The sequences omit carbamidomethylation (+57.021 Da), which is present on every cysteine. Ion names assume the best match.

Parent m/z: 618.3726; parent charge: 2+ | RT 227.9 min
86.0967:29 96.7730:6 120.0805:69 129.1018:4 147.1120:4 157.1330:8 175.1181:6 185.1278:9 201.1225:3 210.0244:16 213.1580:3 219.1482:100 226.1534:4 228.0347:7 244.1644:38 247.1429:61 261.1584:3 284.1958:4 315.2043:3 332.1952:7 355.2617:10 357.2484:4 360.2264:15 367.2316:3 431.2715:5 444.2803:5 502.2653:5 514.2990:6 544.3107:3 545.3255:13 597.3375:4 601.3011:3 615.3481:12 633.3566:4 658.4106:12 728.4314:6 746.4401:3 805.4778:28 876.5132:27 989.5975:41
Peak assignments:
y1 +K 147.1120
y2 +P 244.1644
y3 +I 357.2484
y4 +S 444.2803
y5 +T 545.3255
y6 +L 658.4106
y7 +F 805.4778
y8 +A 876.5132
y9 +L 989.5975
b2 +FV 247.1429
b3 +L 360.2264
y1-H2O 129.1018
y2-H2O 226.1534
a2 219.1482
internal LA-CO 157.1330
internal LA 185.1278
internal SI 201.1225
internal VL 213.1580
internal FL 261.1584
internal VLA 284.1958
internal LAF 332.1952
immonium L/I 86.0967
immonium F 120.0805
Best match: FVLAFLTSIPK (very high)
Modifications: none | Chemical formula: C62H98N12O14 | Calculated monoisotopic mass: 1234.7325 Da | Mass error: -1.5 ppm | Bond coverage: 9 of 10 | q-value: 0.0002 | Neutral mass: 1234.731 Da

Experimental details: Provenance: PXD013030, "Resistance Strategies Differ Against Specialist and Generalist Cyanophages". Sample conditions: organism: Synechococcus; treatment: cyanophage infection. The digest was prepared with trypsin. Instrument: Q Exactive (fragmentation by HCD).